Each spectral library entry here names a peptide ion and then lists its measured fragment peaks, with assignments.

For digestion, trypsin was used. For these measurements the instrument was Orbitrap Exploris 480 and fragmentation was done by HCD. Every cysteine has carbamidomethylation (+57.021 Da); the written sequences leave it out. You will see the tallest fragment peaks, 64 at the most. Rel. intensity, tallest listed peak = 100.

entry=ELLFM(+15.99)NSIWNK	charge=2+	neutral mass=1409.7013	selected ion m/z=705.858
120.081, 18% imm F
129.102, 27% y1-H2O
130.086, 7% y1-NH3
136.076, 81%
143.118, 4%
147.113, 14% y1
157.134, 15%
159.092, 11% imm W
173.129, 4% int. SI-CO
175.119, 10%
185.129, 8%
185.164, 4%
197.128, 19%
199.180, 7% int. LL-CO
201.123, 7% int. SI
215.139, 100% a2
219.114, 4%
225.123, 14% b2-H2O
226.122, 5%
227.176, 4% int. LL
228.987, 3%
243.134, 66% b2
246.090, 4%
249.159, 16%
261.156, 25% y2
267.116, 8% int. FM(+15.99)-CO
277.154, 9%
279.096, 4%
295.109, 4% int. FM(+15.99)
301.128, 5% int. WN
315.115, 4%
315.169, 7% int. NSI
316.150, 7%
333.121, 4%
338.208, 11% b3-H2O
356.219, 12% b3
409.151, 4% int. FM(+15.99)N
428.195, 5%
430.208, 7% y3-NH3
447.235, 40% y3
478.168, 5%
496.180, 4%
501.267, 7%
504.260, 3%
518.311, 4%
560.322, 7% y4
591.258, 5%
647.351, 11% y5
688.368, 4%
744.365, 5% y6-NH3
761.394, 22% y6
848.483, 4%
849.487, 4%
875.414, 5%
892.434, 34%
899.478, 14%
922.464, 4%
948.561, 4%
998.546, 12%
1021.520, 4%
1038.474, 4% y8-NH3
1055.497, 32% y8
1097.613, 4%
1168.580, 13% y9
Match confidence: 99%

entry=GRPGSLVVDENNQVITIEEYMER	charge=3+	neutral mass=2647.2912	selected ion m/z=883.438
131.511, 4%
132.077, 4%
175.119, 16% y1
185.165, 6% int. LV-CO
187.144, 9% int. IT-CO
197.103, 10% b2-NH3
213.160, 4% int. LV
214.130, 13% b2
215.140, 8% int. IT
226.082, 4%
229.093, 4% int. NN
243.110, 7% int. NQ
245.076, 5% int. DE
304.161, 4% y2
323.097, 3%
340.124, 4%
355.197, 4% int. PGSL
357.151, 4% int. NNQ
435.201, 6% y3
454.266, 4% int. PGSLV
473.156, 3%
562.789, 4% b11++
568.322, 9% b6
584.193, 3%
598.265, 15% y4
601.217, 3%
610.805, 4% b12-H2O++
611.298, 7% b12-NH3++
619.809, 17% b12++
628.322, 9%
639.395, 6% a7
666.818, 4%
667.391, 27% b7
674.833, 3% b13-H2O++
675.327, 17% b13-NH3++
683.838, 29% b13++
700.288, 4%
702.352, 3%
710.863, 5%
724.862, 8% b14-NH3++
727.306, 17% y5
733.373, 11% b14++
738.464, 7% a8
766.456, 30% b8
856.350, 47% y6
881.484, 23% b9
969.433, 30% y7
1010.525, 17% b10
1012.503, 4%
1026.468, 4%
1052.474, 4% y8-H2O
1070.481, 86% y8
1096.615, 3%
1124.569, 17% b11
1165.555, 4% y9-H2O
1183.566, 100% y9
1238.613, 11% b12
1282.633, 34% y10
1338.677, 4% a13
1349.645, 4% b13-NH3
1366.670, 10% b13
1410.687, 6% y11
1437.745, 5% a14
1465.742, 7% b14
Match confidence: 99%

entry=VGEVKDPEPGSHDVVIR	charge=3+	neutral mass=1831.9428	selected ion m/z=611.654
129.102, 34% a2
155.082, 3% int. PG
157.097, 15% b2
175.119, 13% y1
185.092, 3% int. DP-CO
187.071, 8% int. GE
199.108, 9% int. PE-CO
201.123, 3%
213.087, 3% int. DP
226.119, 3%
227.102, 10% int. PE
228.170, 6% int. VK
244.129, 5% int. KD
258.145, 4% a3
286.140, 34% b3
288.203, 3% y2
342.129, 5% int. DPE
343.198, 5% int. VKD
357.213, 7% a4
369.716, 15% y6++
385.208, 6% b4
387.271, 5% y3
413.232, 8% y7++
425.178, 3%
441.743, 7% y8++
447.705, 3%
454.229, 2%
470.223, 6% int. KDPE
472.246, 3%
481.264, 9% y9-H2O++
483.588, 3%
486.339, 15% y4
490.269, 100% y9++
494.199, 3% int. PGSHD
516.610, 3% y14+++
529.261, 9%
545.785, 11% y10-H2O++
553.623, 3%
578.632, 13% y16+++
583.259, 4%
585.307, 6%
593.271, 3% int. PGSHDV
601.366, 24% y5
602.381, 4%
603.316, 26% y11++
605.650, 3% precursor-H2O+++
628.330, 17% b6
660.830, 11% y12++
674.313, 4% b13++
724.878, 15% y13++
738.426, 13% y6
755.357, 5%
774.415, 4% y14++
825.458, 7% y7
826.450, 3%
854.425, 13% b8
867.442, 5% y16++
882.478, 13% y8
962.485, 3%
979.531, 51% y9
1095.523, 3% b11
1108.575, 3% y10
1205.627, 17% y11
1320.655, 4% y12
Match confidence: 99%